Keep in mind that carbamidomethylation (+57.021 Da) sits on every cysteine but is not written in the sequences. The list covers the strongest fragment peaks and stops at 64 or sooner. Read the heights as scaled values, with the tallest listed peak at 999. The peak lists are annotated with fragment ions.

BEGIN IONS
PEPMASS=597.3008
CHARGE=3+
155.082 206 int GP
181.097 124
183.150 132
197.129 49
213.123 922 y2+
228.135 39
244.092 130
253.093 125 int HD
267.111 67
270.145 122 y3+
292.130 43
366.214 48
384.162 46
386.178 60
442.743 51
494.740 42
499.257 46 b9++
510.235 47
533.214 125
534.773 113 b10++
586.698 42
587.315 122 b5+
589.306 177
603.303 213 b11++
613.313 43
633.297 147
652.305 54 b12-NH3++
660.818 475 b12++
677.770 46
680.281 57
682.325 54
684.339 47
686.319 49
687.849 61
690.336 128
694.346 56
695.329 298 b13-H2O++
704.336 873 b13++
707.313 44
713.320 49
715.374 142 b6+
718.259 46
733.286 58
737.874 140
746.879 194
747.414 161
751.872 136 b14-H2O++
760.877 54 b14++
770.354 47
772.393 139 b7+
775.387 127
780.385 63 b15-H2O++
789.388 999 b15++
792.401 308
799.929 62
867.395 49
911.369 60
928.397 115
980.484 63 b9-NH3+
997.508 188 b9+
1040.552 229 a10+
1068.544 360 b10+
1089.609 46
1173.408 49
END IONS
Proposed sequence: RTLESQGPQAHDSLGPP [99%]
Precursor mass error: +2.8 ppm
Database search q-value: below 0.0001
Protein's organism: Mus musculus
Neutral mass: 1788.881 Da
Order not fixed by the main ion series: R1-S5, P8-Q9

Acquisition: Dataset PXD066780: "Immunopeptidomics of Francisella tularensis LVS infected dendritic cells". The study identifies MHC class II peptides from Francisella tularensis presented by mouse bone marrow-derived dendritic cells infected with the LVS strain or its dsbA deletion mutant, with lipopolysaccharide-stimulated uninfected cells as controls. It also compares the proteomes of in vitro cultured LVS and LVS dsbA mutant bacteria by label-free quantitation. The experiment did not involve protease digestion of the sample. Analysis was carried out on Q Exactive.